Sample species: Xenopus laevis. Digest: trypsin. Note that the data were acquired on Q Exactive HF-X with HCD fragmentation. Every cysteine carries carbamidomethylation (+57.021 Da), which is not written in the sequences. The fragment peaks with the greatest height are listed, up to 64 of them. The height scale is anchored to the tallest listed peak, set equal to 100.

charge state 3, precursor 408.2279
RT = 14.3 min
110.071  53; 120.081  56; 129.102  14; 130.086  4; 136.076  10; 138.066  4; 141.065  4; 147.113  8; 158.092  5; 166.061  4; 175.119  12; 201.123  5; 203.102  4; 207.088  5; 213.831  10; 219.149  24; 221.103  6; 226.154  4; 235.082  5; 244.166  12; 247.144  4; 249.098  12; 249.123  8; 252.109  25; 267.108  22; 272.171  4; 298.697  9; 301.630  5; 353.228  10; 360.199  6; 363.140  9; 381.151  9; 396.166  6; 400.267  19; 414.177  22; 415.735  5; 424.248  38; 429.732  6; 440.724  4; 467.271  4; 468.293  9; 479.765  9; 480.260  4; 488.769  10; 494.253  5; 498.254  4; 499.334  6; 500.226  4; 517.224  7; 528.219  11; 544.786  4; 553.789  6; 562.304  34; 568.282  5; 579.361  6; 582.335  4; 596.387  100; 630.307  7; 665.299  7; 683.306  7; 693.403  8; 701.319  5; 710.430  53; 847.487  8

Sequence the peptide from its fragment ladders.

The neutral mass of the precursor (m/z 408.2279, 3+) is 1221.662 Da.

y ions read from the C-terminal end; the starting point is water plus a proton (19.018):
y1 147.113: +128.095 = K
y2 244.166: +97.053 = P
y3 400.267: +156.101 = R
y4 499.334: +99.067 = V
y5 596.387: +97.053 = P
y6 710.430: +114.043 = N
y7 847.487: +137.057 = H
Spacing between the final y ion and MH+: 375.18 = residues not identified by this step

Partial sequence: [375.18 Da]HNPVRPK.

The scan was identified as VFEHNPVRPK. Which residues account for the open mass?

- VFE: calculated 375.179, observed 375.18
Whole peptide: calculated 1221.662 Da, measured 1221.662.

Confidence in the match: high
Assignments:
596.39 → y5
120.08 → imm F
710.43 → y6
110.07 → imm H
424.25 → y7++
562.30 → y9++
252.11 → HN internal
219.15 → a2
414.18 → FEH internal
267.11 → EH internal
400.27 → y3
129.10 → y1-H2O
249.10 → EH-H2O internal
244.17 → y2
528.22 → FEHN internal
353.23 → PVR internal
488.77 → y8++
363.14 → EHN-H2O internal
381.15 → EHN internal
298.70 → y5++
479.77 → y8-H2O++
847.49 → y7
147.11 → y1
693.40 → y6-NH3
396.17 → FEH-H2O internal
579.36 → y5-NH3
499.33 → y4
553.79 → y9-NH3++
415.74 → y7-NH3++
480.26 → y8-NH3++
130.09 → y1-NH3
247.14 → b2
226.15 → y2-H2O
467.27 → NPVR internal